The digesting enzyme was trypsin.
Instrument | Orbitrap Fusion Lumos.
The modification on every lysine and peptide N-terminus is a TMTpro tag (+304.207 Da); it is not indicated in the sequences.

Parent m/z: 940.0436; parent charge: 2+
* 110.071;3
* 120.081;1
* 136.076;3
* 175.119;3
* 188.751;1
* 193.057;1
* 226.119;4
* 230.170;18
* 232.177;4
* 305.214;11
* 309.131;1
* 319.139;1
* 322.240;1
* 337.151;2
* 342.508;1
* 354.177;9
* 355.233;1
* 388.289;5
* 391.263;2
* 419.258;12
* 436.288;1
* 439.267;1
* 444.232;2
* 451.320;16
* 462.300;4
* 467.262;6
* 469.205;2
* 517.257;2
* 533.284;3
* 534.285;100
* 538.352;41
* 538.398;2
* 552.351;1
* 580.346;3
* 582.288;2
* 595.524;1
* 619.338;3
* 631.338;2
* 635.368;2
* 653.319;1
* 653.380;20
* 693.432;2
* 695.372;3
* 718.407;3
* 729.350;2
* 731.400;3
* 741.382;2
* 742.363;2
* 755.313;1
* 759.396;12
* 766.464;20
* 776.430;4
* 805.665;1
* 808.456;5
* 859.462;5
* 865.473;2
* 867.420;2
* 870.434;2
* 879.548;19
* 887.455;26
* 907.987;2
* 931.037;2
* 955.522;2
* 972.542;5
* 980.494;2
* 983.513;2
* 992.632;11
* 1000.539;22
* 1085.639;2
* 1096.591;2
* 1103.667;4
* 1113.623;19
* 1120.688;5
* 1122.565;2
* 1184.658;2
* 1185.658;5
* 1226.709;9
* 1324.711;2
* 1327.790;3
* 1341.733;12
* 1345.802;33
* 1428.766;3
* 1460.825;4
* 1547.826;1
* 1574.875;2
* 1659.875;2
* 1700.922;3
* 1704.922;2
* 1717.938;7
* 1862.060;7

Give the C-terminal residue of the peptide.
Lysine, symbol K.

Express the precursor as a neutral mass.
First m/z − 1.00728, then × 2: 1878.073 Da.

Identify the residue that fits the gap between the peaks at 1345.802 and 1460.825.
The step is 115.023; aspartate (D) has residue mass 115.027 and matches it.

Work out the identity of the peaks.
ion	m/z
y1 +K	451.32
y2 +S	538.35
y3 +D	653.38
y4 +L	766.46
y5 +L	879.55
y6 +L	992.63
y7 +Q	1120.69
y9 +PQ	1345.80
y10 +D	1460.83
b1 +N	419.26
b2 +D	534.29
b3 +P	631.34
b4 +Q	759.40
b5 +Q	887.46
b6 +L	1000.54
b7 +L	1113.62
b8 +L	1226.71
b9 +D	1341.73
b10 +S	1428.77
y3-18	635.37
y7-17	1103.67
y9-18	1327.79
b2-17	517.26
b4-18	741.38
b4-17	742.36
b5-17	870.43
b6-17	983.51
b7-17	1096.59
b9-17	1324.71
a1	391.26
a4	731.40
a5	859.46
a6	972.54
precursor-18(2+)	931.04
internal-PQ	226.12
internal-PQQ	354.18
internal-QLL	355.23
internal-PQQL	467.26
internal-DPQQ	469.21
internal-PQQLL	580.35
internal-PQQLLL	693.43
cleaved tag	305.21

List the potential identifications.
NDPQQLLLDSK
Match confidence: near certain, 99%
Next best: nothing close

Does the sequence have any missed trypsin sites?
It has none.

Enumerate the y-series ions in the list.
y1, y2, y3, y4, y5, y6, y7, y9 and y10.

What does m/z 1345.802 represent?
Assignment for m/z 1345.802: y9, i.e. the last 9 residues (PQQLLLDSK), charge 1+.

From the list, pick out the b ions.
b1, b2, b3, b4, b5, b6, b7, b8, b9 and b10.